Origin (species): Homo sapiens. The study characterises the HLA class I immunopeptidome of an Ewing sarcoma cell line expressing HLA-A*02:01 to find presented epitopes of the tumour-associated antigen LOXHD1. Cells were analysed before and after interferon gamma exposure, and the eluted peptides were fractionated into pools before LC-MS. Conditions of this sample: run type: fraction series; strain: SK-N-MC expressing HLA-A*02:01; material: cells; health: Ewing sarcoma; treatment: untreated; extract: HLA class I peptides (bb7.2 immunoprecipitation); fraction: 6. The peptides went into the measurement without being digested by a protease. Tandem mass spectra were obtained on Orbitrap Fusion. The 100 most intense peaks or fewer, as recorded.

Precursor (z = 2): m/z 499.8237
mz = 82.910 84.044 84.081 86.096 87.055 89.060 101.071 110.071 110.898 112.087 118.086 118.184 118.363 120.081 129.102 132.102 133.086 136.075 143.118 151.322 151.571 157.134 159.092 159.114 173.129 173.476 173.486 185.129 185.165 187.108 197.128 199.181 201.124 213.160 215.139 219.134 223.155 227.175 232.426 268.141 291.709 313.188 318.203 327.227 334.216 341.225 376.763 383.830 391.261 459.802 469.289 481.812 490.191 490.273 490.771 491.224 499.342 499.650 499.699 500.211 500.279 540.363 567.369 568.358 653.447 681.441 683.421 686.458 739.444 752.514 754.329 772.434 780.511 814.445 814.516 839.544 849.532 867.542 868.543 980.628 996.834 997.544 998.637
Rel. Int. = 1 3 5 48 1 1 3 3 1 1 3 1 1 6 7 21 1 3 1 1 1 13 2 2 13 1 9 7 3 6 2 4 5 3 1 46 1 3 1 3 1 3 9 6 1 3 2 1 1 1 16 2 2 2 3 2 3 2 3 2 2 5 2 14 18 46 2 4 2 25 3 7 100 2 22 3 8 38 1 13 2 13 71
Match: ALQRVLVSL
Match probability: 99%
Formula: C45H83N13O12; Monoisotopic mass: 997.6284 Da; Share of listed intensity explained: 78%; Bond coverage: 7 of 8; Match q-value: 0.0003; Protein: Tetratricopeptide repeat protein 28 (TTC28, Q96AY4); Position in protein: 1174-1182; Observed mass: 997.633 Da
Identified fragments:
84.04: imm. Q-NH3
86.10: imm. L/I
101.07: imm. Q
112.09: imm. R-NH3
132.10: y1
157.13: a2
159.11: int(VS-CO)
185.13: b2
185.17: int(VL-CO)
187.11: int(VS)
201.12: y2-H2O
213.16: int(VL)
219.13: y2
313.19: b3
318.20: y3
341.23: b6 2+
469.29: b4
540.36: a5
568.36: b5
653.45: a6
681.44: b6
686.46: y6
752.51: a7
780.51: b7
814.52: y7
839.54: a8
849.53: b8-H2O
867.54: b8
868.54: b8 iso1
998.64: precursor